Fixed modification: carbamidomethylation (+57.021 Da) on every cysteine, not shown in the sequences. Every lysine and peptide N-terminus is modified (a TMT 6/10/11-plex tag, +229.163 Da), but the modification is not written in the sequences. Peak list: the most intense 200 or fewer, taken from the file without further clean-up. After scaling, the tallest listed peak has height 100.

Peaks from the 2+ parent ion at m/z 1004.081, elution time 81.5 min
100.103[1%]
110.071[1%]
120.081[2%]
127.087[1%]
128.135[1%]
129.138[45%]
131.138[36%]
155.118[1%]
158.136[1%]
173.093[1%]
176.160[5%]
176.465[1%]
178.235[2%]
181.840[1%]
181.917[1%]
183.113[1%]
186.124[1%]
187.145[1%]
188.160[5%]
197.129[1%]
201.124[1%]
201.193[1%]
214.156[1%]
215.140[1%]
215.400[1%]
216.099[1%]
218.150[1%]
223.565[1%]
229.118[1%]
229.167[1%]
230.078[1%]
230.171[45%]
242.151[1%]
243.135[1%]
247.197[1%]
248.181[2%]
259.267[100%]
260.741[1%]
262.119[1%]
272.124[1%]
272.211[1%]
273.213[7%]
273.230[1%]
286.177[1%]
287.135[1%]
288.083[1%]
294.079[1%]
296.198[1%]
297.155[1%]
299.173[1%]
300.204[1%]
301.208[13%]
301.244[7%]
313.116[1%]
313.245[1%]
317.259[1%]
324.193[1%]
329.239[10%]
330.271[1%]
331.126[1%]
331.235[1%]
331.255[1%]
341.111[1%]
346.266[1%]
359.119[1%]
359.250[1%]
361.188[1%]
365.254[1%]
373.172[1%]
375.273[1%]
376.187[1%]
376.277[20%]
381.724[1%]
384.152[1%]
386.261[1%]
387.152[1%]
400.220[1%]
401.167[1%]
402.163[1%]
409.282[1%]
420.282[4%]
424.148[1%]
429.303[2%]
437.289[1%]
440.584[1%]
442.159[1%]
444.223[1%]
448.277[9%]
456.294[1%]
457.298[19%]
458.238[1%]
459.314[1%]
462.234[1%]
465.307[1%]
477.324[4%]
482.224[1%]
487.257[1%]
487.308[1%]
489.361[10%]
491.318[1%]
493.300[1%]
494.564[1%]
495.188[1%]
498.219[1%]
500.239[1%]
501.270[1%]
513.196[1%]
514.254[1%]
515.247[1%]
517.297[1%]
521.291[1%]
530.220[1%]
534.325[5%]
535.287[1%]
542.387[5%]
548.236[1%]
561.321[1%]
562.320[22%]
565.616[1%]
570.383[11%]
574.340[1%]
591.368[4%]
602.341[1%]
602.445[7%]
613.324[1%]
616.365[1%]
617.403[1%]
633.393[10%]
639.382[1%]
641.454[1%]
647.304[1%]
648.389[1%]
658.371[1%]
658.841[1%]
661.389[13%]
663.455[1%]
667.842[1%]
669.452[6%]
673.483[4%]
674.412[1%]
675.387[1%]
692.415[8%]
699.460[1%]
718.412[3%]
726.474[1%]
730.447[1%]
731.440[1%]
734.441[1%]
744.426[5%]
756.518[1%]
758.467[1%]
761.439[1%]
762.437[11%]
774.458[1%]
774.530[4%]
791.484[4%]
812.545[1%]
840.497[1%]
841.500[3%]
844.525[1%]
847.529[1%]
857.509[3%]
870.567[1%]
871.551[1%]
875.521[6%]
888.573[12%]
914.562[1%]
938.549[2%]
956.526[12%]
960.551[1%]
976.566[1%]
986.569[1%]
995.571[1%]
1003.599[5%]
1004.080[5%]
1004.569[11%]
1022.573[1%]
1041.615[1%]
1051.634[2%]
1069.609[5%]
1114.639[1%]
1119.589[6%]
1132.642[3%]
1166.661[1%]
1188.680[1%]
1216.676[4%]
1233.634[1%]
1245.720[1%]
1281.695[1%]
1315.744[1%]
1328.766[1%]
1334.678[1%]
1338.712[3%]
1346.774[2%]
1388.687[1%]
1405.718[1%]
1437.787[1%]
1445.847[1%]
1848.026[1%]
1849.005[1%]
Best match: VQLVGDDLFVTNTK (99%)
Intensity explained: 44%; From protein: Enolase (eno, P37869); Position in protein: 309-322; Stretches of unproven order: none
Marked peaks: Imm-F = 120.081, reporter = 128.135, reporter = 129.138, reporter = 131.138, cleaved tag = 230.171, int VGD = 272.124, int GDD = 288.083, a1 = 301.244, b1 = 329.239, y1-NH3 = 359.250, int DLF = 376.187, y1 = 376.277, int VGDD = 387.152, int GDDL = 401.167, a2 = 429.303, b2 = 457.298, y2-H2O = 459.314, int FVTN = 462.234, y2 = 477.324, a3 = 542.387, b3 = 570.383, y3-NH3 = 574.340, y3 = 591.368, a4 = 641.454, b4 = 669.452, y4-NH3 = 675.387, y4 = 692.415, b5 = 726.474, y5-NH3 = 774.458, y5 = 791.484, b6 = 841.500, y6 = 938.549, b7 = 956.526, precursor-NH3++ = 995.571, precursor++ = 1004.080, a8 = 1041.615, y7 = 1051.634, b8 = 1069.609, y8 = 1166.661, a9 = 1188.680, b9 = 1216.676, y9 = 1281.695, b10 = 1315.744, y10 = 1338.712, y11 = 1437.787

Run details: The sample originates from Bacillus subtilis PY79. Conditions of this sample: strain: PY79; material: mature spores; extract: high pH reversed-phase peptide fraction; fraction: 5. Digestion protease: trypsin. Measured on Orbitrap Fusion.